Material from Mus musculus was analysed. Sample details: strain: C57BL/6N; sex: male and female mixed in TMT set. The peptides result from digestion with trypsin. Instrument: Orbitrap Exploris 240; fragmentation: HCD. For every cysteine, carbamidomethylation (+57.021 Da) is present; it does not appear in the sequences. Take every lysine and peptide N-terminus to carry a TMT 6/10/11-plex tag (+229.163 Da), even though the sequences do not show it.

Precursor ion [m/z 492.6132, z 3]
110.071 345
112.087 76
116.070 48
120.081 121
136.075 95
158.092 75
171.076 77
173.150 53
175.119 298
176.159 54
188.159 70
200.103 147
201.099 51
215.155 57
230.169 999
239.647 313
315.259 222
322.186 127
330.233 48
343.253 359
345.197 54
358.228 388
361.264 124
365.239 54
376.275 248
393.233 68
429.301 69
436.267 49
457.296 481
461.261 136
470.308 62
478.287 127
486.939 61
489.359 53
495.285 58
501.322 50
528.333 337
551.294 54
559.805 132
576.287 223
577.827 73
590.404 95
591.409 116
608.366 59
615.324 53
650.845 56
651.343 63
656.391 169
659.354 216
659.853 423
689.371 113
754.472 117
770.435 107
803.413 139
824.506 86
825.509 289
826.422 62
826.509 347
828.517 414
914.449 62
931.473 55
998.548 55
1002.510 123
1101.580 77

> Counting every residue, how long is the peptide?
10 residues.

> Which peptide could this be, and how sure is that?
QVAQNLDRFR (prob. 0.99)

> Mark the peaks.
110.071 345 ?
112.087 76 immonium R-NH3
116.070 48 ?
120.081 121 immonium F
136.075 95 ?
158.092 75 y(1)-NH3
171.076 77 ?
173.150 53 ?
175.119 298 y(1)
176.159 54 ?
188.159 70 ?
200.103 147 ?
201.099 51 ?
215.155 57 ?
230.169 999 tag ion
239.647 313 y(3)²⁺
315.259 222 ?
322.186 127 y(2)
330.233 48 a(1)
343.253 359 ?
345.197 54 ?
358.228 388 b(1)
361.264 124 ?
365.239 54 ?
376.275 248 ?
393.233 68 ?
429.301 69 a(2)
436.267 49 ?
457.296 481 b(2)
461.261 136 y(3)-NH3
470.308 62 ?
478.287 127 y(3)
486.939 61 p-NH3³⁺
489.359 53 ?
495.285 58 ?
501.322 50 ?
528.333 337 b(3)
551.294 54 y(9)-NH3²⁺
559.805 132 y(9)²⁺
576.287 223 y(4)-NH3
577.827 73 b(8)²⁺
590.404 95 ?
591.409 116 ?
608.366 59 ?
615.324 53 ?
650.845 56 ?
651.343 63 ?
656.391 169 b(4)
659.354 216 ?
659.853 423 ?
689.371 113 y(5)-NH3
754.472 117 ?
770.435 107 b(5)
803.413 139 y(6)-NH3
824.506 86 ?
825.509 289 ?
826.422 62 ?
826.509 347 ?
828.517 414 ?
914.449 62 ?
931.473 55 y(7)-NH3
998.548 55 b(7)
1002.510 123 y(8)-NH3
1101.580 77 y(9)-NH3

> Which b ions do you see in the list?
b1, b2, b3, b4, b5, b7 and b8.